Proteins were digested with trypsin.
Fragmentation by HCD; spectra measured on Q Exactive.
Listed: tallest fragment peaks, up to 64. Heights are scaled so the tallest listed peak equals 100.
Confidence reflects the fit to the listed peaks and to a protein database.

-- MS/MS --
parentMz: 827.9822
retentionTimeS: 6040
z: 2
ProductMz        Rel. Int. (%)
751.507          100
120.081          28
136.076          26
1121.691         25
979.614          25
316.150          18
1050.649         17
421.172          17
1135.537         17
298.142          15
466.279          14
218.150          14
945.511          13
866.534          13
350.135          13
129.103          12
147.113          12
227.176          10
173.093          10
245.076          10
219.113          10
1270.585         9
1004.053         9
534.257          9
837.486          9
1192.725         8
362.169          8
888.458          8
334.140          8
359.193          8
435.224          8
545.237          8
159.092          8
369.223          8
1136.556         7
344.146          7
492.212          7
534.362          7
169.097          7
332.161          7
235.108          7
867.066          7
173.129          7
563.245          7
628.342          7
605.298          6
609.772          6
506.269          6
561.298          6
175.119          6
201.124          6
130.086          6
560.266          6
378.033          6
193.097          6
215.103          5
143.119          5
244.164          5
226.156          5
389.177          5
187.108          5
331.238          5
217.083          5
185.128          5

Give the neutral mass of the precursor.
1653.950 Da, calculated as (m/z − 1.00728) × 2.

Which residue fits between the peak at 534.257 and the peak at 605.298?
Between the peaks lies a gap of 71.041, matching alanine (A), for which the residue mass is 71.037.

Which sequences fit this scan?
  LSDFAAALDPPLLIAK | 99%

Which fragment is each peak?
y1 = 147.113; y2 = 218.150; y3 = 331.238; y7 = 751.507; y8 = 866.534; y9 = 979.614; y10 = 1050.649; y11 = 1121.691; y12 = 1192.725; b2 = 201.124; b3 = 316.150; b5 = 534.257; b6 = 605.298; y1-H2O = 129.103; y1-NH3 = 130.086; b3-H2O = 298.142; a2 = 173.129; int(AL) = 185.128; int(FA) = 219.113; int(LL) = 227.176; int(DFA) = 334.140; int(SDF) = 350.135; int(SDFA) = 421.172; int(PPLLI) = 534.362; F immonium = 120.081

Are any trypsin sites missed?
None were missed.